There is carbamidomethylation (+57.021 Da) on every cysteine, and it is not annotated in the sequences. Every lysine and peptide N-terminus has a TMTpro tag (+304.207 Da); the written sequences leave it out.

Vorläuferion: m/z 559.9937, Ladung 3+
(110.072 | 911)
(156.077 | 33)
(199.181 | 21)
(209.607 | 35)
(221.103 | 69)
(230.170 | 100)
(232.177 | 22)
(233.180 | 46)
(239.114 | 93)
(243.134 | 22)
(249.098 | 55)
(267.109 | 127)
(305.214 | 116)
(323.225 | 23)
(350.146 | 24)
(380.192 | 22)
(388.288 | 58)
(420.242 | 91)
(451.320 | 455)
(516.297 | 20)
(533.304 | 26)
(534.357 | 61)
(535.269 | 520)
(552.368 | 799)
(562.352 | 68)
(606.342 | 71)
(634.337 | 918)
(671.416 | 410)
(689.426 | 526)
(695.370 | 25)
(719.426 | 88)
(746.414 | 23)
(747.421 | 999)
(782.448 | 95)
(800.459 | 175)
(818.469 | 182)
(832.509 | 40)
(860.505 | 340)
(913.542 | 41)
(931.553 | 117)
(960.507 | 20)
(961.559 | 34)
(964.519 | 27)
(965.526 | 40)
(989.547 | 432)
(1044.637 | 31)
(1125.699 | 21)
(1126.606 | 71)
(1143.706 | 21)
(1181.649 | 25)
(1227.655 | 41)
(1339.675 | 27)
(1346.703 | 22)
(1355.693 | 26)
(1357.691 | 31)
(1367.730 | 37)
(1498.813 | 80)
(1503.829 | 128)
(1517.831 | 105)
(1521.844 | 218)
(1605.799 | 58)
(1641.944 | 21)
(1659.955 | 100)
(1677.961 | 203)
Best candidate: DDVLLEHTK (confidence 0.99)
Formula: C62[13C]14H126N14[15N]4O23
Calculated mass: 1676.9594 Da
Precursor mass error: -0.1 ppm
Intensity explained: 84%
Cleavages seen: 8 of 8
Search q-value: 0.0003
From protein: ATP-dependent (S)-NAD(P)H-hydrate dehydratase (NAXD, A0A9F2R4N9)
Order not fixed by the main ion series: none
Labelled peaks: 110.072 Imm-H, 221.103 int. HT-H2O, 239.114 int. HT, 243.134 int. LE, 249.098 int. EH-H2O, 267.109 int. EH, 305.214 intact tag, 380.192 int. LEH, 420.242 b1, 451.320 y1, 534.357 y2-H2O, 535.269 b2, 552.368 y2, 606.342 a3, 634.337 b3, 671.416 y3-H2O, 689.426 y3, 719.426 a4, 747.421 b4, 800.459 y4-H2O, 818.469 y4, 832.509 a5, 860.505 b5, 913.542 y5-H2O, 931.553 y5, 961.559 a6, 989.547 b6, 1044.637 y6, 1125.699 y7-H2O, 1126.606 b7, 1143.706 y7, 1227.655 b8, 1677.961 precursor

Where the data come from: The specimen is from Python bivittatus. Recorded for this sample: material: heart ventricle tissue; mixed: pooled feeding timepoints (TMT multiplex). Digested with trypsin. Tandem mass spectra were obtained on Q Exactive HF-X. The software merged each recognised isotope cluster into one peak at charge 1.